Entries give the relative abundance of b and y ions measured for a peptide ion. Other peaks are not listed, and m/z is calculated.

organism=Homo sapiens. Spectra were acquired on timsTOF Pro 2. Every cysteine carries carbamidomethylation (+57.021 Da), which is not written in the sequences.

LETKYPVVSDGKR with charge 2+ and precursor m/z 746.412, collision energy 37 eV
mz 243.134 abund 22 b2+,
mz 303.214 abund 34 y2+,
mz 344.182 abund 73 b3+,
mz 360.235 abund 86 y3+,
mz 472.277 abund 72 b4+,
mz 562.294 abund 100 y5+,
mz 635.340 abund 92 b5+,
mz 661.363 abund 44 y6+,
mz 857.484 abund 72 y8+,
mz 1020.547 abund 58 y9+,
mz 1132.589 abund 16 b10+,
mz 1148.642 abund 39 y10+

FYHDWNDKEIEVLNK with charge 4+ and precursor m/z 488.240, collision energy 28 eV
mz 261.156 abund 30 y2+,
mz 311.139 abund 14 b2+,
mz 374.240 abund 67 y3+,
mz 448.198 abund 52 b3+,
mz 473.308 abund 100 y4+,
mz 563.225 abund 34 b4+,
mz 602.351 abund 22 y5+,
mz 618.259 abund 50 b9++,
mz 863.347 abund 19 b6+,
mz 978.374 abund 7 b7+,
mz 1502.749 abund 18 y12+

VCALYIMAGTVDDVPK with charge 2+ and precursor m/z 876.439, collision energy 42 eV
mz 244.166 abund 20 y2+,
mz 260.106 abund 24 b2+,
mz 331.143 abund 65 b3+,
mz 343.234 abund 48 y3+,
mz 444.228 abund 45 b4+,
mz 458.261 abund 48 y4+,
mz 573.288 abund 100 y5+,
mz 607.291 abund 35 b5+,
mz 672.356 abund 38 y6+,
mz 720.375 abund 24 b6+,
mz 773.404 abund 35 y7+,
mz 830.425 abund 56 y8+,
mz 851.415 abund 12 b7+,
mz 901.463 abund 49 y9+,
mz 922.453 abund 26 b8+,
mz 979.474 abund 6 b9+,
mz 1032.503 abund 46 y10+,
mz 1080.522 abund 13 b10+,
mz 1145.587 abund 50 y11+,
mz 1294.617 abund 41 b12+,
mz 1308.650 abund 15 y12+,
mz 1421.734 abund 14 y13+,
mz 1492.772 abund 21 y14+

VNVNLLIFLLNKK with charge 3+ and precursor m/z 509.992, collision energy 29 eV
mz 214.119 abund 87 b2+,
mz 275.208 abund 10 y2+,
mz 313.187 abund 66 b3+,
mz 389.251 abund 38 y3+,
mz 502.335 abund 47 y4+,
mz 540.314 abund 55 b5+,
mz 551.373 abund 57 y9++,
mz 608.395 abund 53 y10++,
mz 615.419 abund 10 y5+,
mz 653.398 abund 50 b6+,
mz 657.929 abund 30 y11++,
mz 762.487 abund 100 y6+,
mz 875.571 abund 24 y7+,
mz 988.655 abund 41 y8+,
mz 1101.739 abund 63 y9+,
mz 1215.782 abund 10 y10+

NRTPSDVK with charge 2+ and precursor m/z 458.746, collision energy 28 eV
mz 246.181 abund 27 y2+,
mz 271.151 abund 26 b2+,
mz 372.199 abund 38 b3+,
mz 646.341 abund 27 y6+,
mz 671.311 abund 100 b6+

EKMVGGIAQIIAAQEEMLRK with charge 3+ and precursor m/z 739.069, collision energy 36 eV
mz 258.145 abund 58 b2+,
mz 303.214 abund 39 y2+,
mz 389.185 abund 100 b3+,
mz 416.298 abund 71 y3+,
mz 457.742 abund 44 b9++,
mz 467.245 abund 21 y7++,
mz 488.254 abund 40 b4+,
mz 502.763 abund 78 y8++,
mz 514.284 abund 59 b10++,
mz 538.282 abund 89 y9++,
mz 545.275 abund 40 b5+,
mz 547.338 abund 10 y4+,
mz 570.826 abund 47 b11++,
mz 594.824 abund 53 y10++,
mz 602.297 abund 24 b6+,
mz 651.366 abund 58 y11++,
mz 676.381 abund 71 y5+,
mz 715.381 abund 58 b7+,
mz 715.395 abund 28 y12++,
mz 750.914 abund 12 y13++,
mz 770.414 abund 61 b15++,
mz 786.418 abund 26 b8+,
mz 805.424 abund 73 y6+,
mz 807.456 abund 47 y14++,
mz 835.967 abund 45 y15++,
mz 864.477 abund 57 y16++,
mz 914.011 abund 39 y17++,
mz 914.476 abund 48 b9+,
mz 933.482 abund 10 y7+,
mz 979.532 abund 38 y18++,
mz 1004.519 abund 38 y8+,
mz 1027.560 abund 48 b10+,
mz 1075.556 abund 24 y9+,
mz 1140.645 abund 54 b11+,
mz 1188.641 abund 50 y10+,
mz 1282.719 abund 10 b13+,
mz 1429.783 abund 25 y12+,
mz 1500.820 abund 94 y13+

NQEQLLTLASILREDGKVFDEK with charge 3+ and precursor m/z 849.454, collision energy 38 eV
mz 243.109 abund 31 b2+,
mz 276.155 abund 24 y2+,
mz 372.151 abund 43 b3+,
mz 391.182 abund 77 y3+,
mz 500.210 abund 25 b4+,
mz 533.756 abund 37 y9++,
mz 613.294 abund 51 b5+,
mz 637.319 abund 42 y5+,
mz 668.349 abund 46 y11++,
mz 726.378 abund 11 b6+,
mz 803.925 abund 100 y14++,
mz 805.449 abund 10 b14++,
mz 822.436 abund 72 y7+,
mz 827.426 abund 49 b7+,
mz 860.467 abund 25 y15++,
mz 910.991 abund 68 y16++,
mz 967.533 abund 23 y17++,
mz 1005.055 abund 54 b18++,
mz 1024.075 abund 51 y18++,
mz 1078.589 abund 10 b19++,
mz 1088.105 abund 39 y19++,
mz 1098.579 abund 36 b10+,
mz 1136.103 abund 10 b20++,
mz 1152.626 abund 60 y20++,
mz 1200.624 abund 13 b21++,
mz 1335.690 abund 84 y11+

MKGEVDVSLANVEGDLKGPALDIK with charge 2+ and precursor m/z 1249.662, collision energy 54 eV
mz 656.398 abund 100 y6+,
mz 660.302 abund 43 b6+,
mz 713.419 abund 22 y7+,
mz 841.514 abund 93 y8+,
mz 954.598 abund 98 y9+,
mz 1255.689 abund 41 y12+,
mz 1354.758 abund 28 y13+,
mz 1468.801 abund 52 y14+,
mz 1657.810 abund 22 b16+

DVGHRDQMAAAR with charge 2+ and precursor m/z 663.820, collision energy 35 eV
mz 317.193 abund 18 y3+,
mz 519.271 abund 100 y5+,
mz 565.284 abund 16 b5+,
mz 647.329 abund 16 y6+,
mz 680.311 abund 41 b6+,
mz 762.356 abund 90 y7+,
mz 1010.447 abund 66 b9+

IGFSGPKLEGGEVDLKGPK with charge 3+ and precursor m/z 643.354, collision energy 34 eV
mz 244.166 abund 10 y2+,
mz 301.187 abund 8 y3+,
mz 318.181 abund 30 b3+,
mz 378.734 abund 52 y7++,
mz 400.737 abund 18 b8++,
mz 405.213 abund 33 b4+,
mz 429.282 abund 18 y4+,
mz 462.235 abund 8 b5+,
mz 500.277 abund 36 y10++,
mz 542.366 abund 68 y5+,
mz 559.287 abund 38 b6+,
mz 564.798 abund 54 y11++,
mz 586.801 abund 17 b12++,
mz 636.335 abund 52 b13++,
mz 657.393 abund 100 y6+,
mz 685.388 abund 8 y13++,
mz 687.382 abund 56 b7+,
mz 693.849 abund 38 b14++,
mz 733.914 abund 52 y14++,
mz 756.461 abund 48 y7+,
mz 762.425 abund 50 y15++,
mz 800.466 abund 25 b8+,
mz 805.941 abund 75 y16++,
mz 879.475 abund 36 y17++,
mz 885.504 abund 18 y8+,
mz 907.986 abund 85 y18++,
mz 929.509 abund 8 b9+,
mz 942.525 abund 8 y9+,
mz 999.547 abund 53 y10+,
mz 1043.552 abund 45 b11+,
mz 1128.589 abund 41 y11+,
mz 1172.595 abund 34 b12+,
mz 1241.674 abund 9 y12+,
mz 1369.769 abund 8 y13+,
mz 1386.690 abund 18 b14+,
mz 1466.821 abund 29 y14+

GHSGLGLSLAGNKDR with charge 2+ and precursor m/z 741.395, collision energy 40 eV
mz 339.141 abund 75 b4+,
mz 452.225 abund 61 b5+,
mz 509.247 abund 41 b6+,
mz 589.305 abund 46 y5+,
mz 622.331 abund 46 b7+,
mz 660.342 abund 100 y6+,
mz 773.426 abund 73 y7+,
mz 860.458 abund 83 y8+,
mz 1030.564 abund 36 y10+,
mz 1064.548 abund 17 b12+,
mz 1143.648 abund 19 y11+,
mz 1200.670 abund 47 y12+,
mz 1287.702 abund 85 y13+

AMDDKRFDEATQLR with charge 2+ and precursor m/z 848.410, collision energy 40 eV
mz 517.309 abund 89 y4+,
mz 561.234 abund 72 b5+,
mz 717.389 abund 100 y6+,
mz 979.430 abund 28 b8+,
mz 979.484 abund 85 y8+,
mz 1108.473 abund 70 b9+,
mz 1521.700 abund 22 b13+

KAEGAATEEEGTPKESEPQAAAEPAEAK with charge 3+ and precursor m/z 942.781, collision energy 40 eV
mz 515.282 abund 59 y5+,
mz 541.777 abund 33 y11++,
mz 629.325 abund 14 b7+,
mz 857.436 abund 40 y9+,
mz 872.897 abund 28 b17++,
mz 887.411 abund 13 b9+,
mz 1073.475 abund 79 b11+,
mz 1156.530 abund 29 b23++,
mz 1174.522 abund 13 b12+,
mz 1305.096 abund 81 b26++,
mz 1340.615 abund 55 b27++,
mz 1349.620 abund 100 y27++,
mz 1427.665 abund 14 y14+

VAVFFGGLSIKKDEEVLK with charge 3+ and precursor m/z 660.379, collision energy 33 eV
mz 270.181 abund 38 b3+,
mz 417.250 abund 17 b4+,
mz 488.308 abund 87 y4+,
mz 594.845 abund 35 y10++,
mz 617.350 abund 49 y5+,
mz 679.898 abund 50 y12++,
mz 708.409 abund 54 y13++,
mz 732.377 abund 8 y6+,
mz 781.943 abund 19 y14++,
mz 810.935 abund 53 b15++,
mz 855.477 abund 100 y15++,
mz 860.469 abund 40 b16++,
mz 860.472 abund 34 y7+,
mz 905.011 abund 40 y16++,
mz 940.530 abund 35 y17++,
mz 988.567 abund 38 y8+,
mz 1101.651 abund 8 y9+,
mz 1188.683 abund 25 y10+,
mz 1247.751 abund 15 b12+,
mz 1415.810 abund 7 y13+